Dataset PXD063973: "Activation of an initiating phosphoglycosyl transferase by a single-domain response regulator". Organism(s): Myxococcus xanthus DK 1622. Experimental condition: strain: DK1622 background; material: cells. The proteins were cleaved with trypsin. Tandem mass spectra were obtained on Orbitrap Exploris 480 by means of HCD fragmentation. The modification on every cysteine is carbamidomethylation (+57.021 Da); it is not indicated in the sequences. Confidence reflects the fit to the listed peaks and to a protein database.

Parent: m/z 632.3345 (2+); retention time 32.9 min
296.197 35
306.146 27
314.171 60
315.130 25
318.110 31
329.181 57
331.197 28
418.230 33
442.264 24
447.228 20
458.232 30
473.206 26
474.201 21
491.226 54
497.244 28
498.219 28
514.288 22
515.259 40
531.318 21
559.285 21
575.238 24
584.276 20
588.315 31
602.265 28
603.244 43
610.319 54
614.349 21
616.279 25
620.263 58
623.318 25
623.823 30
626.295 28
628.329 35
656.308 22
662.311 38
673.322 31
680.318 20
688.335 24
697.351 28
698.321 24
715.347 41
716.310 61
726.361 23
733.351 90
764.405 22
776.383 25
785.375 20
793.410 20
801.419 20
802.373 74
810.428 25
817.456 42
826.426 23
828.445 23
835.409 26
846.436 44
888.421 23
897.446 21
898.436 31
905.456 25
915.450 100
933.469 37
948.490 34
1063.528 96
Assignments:
  306.146 b3
  314.171 y3-NH3
  315.130 internal NAE
  329.181 internal SLQ
  331.197 y3
  418.230 y4
  442.264 internal LSLQ
  474.201 b5-NH3
  491.226 b5
  514.288 y5-NH3
  531.318 y5
  602.265 b6-H2O
  603.244 b6-NH3
  620.263 b6
  623.318 precursor-H2O^2
  623.823 precursor-NH3^2
  715.347 b7-H2O
  733.351 b7
  846.436 b8
  915.450 b9-H2O
  933.469 b9
Possible identities:
1) AFSNAELLSLQA [0.99]
Monoisotopic mass: 1262.6507 Da | Mass error: +3.0 ppm | Explained intensity: 40% | Bonds covered: 6 of 11 | Taxon: Myxococcus xanthus | Neutral mass: 1262.654 Da | Termini: one end was not made by the enzyme | Order taken from the database: A1-S3, N4-A5, L10-A12